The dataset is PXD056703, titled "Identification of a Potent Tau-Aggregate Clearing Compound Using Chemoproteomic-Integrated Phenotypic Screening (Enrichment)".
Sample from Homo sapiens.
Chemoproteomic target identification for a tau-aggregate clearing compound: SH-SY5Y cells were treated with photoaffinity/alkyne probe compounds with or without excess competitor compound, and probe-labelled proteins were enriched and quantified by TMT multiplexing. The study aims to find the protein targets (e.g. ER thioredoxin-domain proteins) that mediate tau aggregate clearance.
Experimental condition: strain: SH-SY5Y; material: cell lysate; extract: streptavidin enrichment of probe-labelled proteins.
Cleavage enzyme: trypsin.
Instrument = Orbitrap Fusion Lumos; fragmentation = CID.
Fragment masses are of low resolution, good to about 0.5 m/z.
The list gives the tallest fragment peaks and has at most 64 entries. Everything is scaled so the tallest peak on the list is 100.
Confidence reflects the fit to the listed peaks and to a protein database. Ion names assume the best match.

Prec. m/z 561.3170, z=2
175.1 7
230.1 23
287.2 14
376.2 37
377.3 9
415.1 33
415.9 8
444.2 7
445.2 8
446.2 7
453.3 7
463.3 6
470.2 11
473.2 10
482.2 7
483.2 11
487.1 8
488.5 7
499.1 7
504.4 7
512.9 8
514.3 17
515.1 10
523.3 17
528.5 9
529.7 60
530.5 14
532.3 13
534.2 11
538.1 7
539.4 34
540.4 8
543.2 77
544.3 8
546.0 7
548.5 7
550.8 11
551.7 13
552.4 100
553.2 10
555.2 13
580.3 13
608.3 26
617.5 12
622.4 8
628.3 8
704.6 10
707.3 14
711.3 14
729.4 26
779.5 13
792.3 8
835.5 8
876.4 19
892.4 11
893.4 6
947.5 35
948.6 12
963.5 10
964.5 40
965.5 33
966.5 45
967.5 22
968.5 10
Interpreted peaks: 175.1 -> y1+ +R, 608.3 -> y6+, 707.3 -> y7+ +V, 835.5 -> y8+ +Q, 287.2 -> b1+ +[TMT6plex]-G, 415.1 -> b2+ +Q, 514.3 -> b3+ +V, 628.3 -> b5+ +GG, 729.4 -> b6+ +T, 876.4 -> b7+ +F, 947.5 -> b8+ +A, 376.2 -> y3-NH3+, 534.2 -> y5-NH3+, 711.3 -> b6-H2O+, 552.4 -> precursor-H2O++, 377.3 -> y3-NH3+ iso1, 415.9 -> b2+ iso1, 948.6 -> b8+ iso1
Proposed peptide: [TMT6plex]-GQVGGTFAR
ID confidence: confident
PTMs: a TMT 6/10/11-plex tag on the N-terminus
Chemical formula: C46[13C]4H81N14[15N]O14
Bond coverage: 7 of 8
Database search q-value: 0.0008
Taxon: Homo sapiens
Measured neutral mass: 1120.619 Da
Residues whose order the peaks leave open: none